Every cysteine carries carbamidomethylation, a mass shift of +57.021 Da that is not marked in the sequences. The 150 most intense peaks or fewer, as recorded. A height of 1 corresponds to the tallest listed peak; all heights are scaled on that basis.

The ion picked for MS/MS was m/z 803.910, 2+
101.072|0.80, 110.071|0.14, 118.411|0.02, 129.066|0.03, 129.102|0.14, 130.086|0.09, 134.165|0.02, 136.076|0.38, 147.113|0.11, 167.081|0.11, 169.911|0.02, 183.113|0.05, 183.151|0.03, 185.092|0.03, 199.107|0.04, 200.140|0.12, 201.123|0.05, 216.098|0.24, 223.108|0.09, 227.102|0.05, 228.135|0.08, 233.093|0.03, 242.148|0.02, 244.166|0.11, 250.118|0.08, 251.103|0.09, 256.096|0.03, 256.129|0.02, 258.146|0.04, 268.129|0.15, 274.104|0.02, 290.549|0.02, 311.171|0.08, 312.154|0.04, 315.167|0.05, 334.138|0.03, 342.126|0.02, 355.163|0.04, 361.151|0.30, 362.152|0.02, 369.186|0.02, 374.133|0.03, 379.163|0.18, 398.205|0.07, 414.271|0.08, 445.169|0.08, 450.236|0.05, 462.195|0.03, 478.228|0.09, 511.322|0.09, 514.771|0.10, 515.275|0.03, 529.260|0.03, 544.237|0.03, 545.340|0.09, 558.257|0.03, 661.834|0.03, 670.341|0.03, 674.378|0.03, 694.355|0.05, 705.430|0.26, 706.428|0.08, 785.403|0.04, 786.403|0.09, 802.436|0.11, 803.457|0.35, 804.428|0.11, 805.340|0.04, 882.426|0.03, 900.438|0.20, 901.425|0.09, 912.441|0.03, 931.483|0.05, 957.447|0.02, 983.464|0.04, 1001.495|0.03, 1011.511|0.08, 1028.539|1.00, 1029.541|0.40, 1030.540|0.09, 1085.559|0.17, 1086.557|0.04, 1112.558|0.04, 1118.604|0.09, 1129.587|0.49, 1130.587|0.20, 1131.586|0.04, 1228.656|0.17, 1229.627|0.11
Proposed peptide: YSQVTPEQERLEK [confident]
PTMs: none | Chemical formula: C69H111N19O25 | Calculated monoisotopic mass: 1605.7999 Da | Matched intensity: 63% | Bonds covered: 8 of 12 | Protein's organism: Neurospora crassa | Order not shown by the fragments: Y1-S2, E7-Q8, R10-E12
Annotation:
147.113,y(1)
545.340,y(4)
674.378,y(5)
931.483,y(7)
1028.539,y(8)
514.771,y(8)++
1129.587,y(9)
1228.656,y(10)
251.103,b(2)
379.163,b(3)
478.228,b(4)
129.102,y(1)-H2O
130.086,y(1)-NH3
258.146,y(2)-H2O
1011.511,y(8)-NH3
1112.558,y(9)-NH3
670.341,y(11)-NH3++
233.093,b(2)-H2O
361.151,b(3)-H2O
223.108,a(2)
450.236,a(4)
183.113,internal VT-H2O
199.107,internal TP
200.140,internal QV-CO
201.123,internal VT
216.098,internal SQ
227.102,internal PE
228.135,internal QV
315.167,internal SQV
355.163,internal PEQ
101.072,immonium Q
136.076,immonium Y
362.152,b(3)-H2O isotope
515.275,y(8)++ isotope
1029.541,y(8) isotope
1030.540,y(8) 2nd isotope
1130.587,y(9) isotope
1131.586,y(9) 2nd isotope

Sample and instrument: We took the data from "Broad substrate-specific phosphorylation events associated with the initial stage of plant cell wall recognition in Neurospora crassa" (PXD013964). Derived from Neurospora crassa. Conditions of this sample: strain: FGSC 2489; genotype: wild type; medium: Vogel's salts, pre-grown on 2% sucrose; treatment: D-galacturonic acid + L-rhamnose; dose: 1 mM each; time: 2 minute. Protease used: trypsin. The instrument used was Q Exactive.